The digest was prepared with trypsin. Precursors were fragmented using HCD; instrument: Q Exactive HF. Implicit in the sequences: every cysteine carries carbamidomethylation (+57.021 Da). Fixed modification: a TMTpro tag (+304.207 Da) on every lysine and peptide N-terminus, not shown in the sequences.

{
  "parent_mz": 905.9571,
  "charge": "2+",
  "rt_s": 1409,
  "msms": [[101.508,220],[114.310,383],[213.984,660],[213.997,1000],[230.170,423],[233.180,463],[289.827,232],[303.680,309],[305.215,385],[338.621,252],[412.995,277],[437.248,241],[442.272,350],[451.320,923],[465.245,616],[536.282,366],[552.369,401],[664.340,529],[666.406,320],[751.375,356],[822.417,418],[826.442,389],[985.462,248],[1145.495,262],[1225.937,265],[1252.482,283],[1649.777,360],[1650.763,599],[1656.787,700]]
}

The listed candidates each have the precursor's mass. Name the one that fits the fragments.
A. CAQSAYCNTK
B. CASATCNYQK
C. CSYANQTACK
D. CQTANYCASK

Candidate A.

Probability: 0.99
Peak assignments: 305.22 intact tag; 437.25 a(1); 451.32 y(1); 465.25 b(1); 536.28 b(2); 552.37 y(2); 664.34 b(3); 666.41 y(3); 751.38 b(4); 822.42 b(5); 826.44 y(4); 985.46 b(6); 1145.50 b(7)